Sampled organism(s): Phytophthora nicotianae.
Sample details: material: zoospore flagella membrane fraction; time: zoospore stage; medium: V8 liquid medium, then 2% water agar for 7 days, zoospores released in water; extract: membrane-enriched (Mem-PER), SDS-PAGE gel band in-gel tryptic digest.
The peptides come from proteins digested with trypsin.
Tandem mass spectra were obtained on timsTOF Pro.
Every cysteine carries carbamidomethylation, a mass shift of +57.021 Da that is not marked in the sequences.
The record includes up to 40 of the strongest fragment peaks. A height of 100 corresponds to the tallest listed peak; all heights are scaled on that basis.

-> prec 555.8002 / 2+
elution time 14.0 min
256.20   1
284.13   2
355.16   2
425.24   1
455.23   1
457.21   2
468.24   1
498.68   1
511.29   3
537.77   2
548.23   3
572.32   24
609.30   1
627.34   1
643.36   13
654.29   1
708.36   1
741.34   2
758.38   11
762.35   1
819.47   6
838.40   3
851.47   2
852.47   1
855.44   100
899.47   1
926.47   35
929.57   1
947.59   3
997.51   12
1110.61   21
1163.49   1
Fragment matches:
  855.44 y8
  926.47 y9
  572.32 y5
  643.36 y6
  997.51 y10
  758.38 y7
  355.16 int(AAPD)
  455.23 y9-NH3²⁺
  468.24 b5
Matches:
#1 IAAPDAPSVNR, probability 99%
Modified residues: none; Formula: C47H79N15O16; Calculated monoisotopic mass: 1109.5829 Da; Mass error: +2.6 ppm; Intensity explained: 76%; Bond coverage: 6 of 10; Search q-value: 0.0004; Precursor neutral mass: 1109.586 Da